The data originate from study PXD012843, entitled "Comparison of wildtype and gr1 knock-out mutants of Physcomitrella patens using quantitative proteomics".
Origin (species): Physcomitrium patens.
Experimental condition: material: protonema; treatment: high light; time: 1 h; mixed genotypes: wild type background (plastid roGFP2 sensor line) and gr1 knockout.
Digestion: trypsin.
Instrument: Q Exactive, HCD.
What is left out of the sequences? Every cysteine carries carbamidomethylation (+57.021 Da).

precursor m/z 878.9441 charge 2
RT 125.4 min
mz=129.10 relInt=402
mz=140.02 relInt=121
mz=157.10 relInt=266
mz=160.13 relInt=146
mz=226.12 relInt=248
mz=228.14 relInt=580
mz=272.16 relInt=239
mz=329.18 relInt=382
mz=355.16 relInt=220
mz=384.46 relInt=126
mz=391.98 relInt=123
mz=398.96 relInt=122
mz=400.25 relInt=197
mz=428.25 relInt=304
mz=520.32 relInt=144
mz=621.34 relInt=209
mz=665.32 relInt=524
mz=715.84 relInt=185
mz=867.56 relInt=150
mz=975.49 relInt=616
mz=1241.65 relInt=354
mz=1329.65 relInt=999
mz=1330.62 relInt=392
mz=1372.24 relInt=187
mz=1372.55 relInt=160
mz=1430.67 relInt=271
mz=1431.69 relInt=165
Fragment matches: 975.49 y9 | 1329.65 y12 | 665.32 y12(2+) | 1430.67 y13 | 715.84 y13(2+) | 157.10 b2 | 228.14 b3 | 428.25 b5 | 129.10 a2 | 400.25 a5 | 226.12 int PQ | 272.16 int AVT | 355.16 int PQE
ID: GVAVTPQEPEMSAAELK
Chance of being right: 90%
Mods: none | Chemical formula: C75H125N19O27S | Calculated monoisotopic mass: 1755.8713 Da | Precursor mass error: +1.3 ppm | Bonds covered: 5 of 16 | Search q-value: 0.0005 | Residues the ladder does not order: G1-V2, P6-E8, P9-K17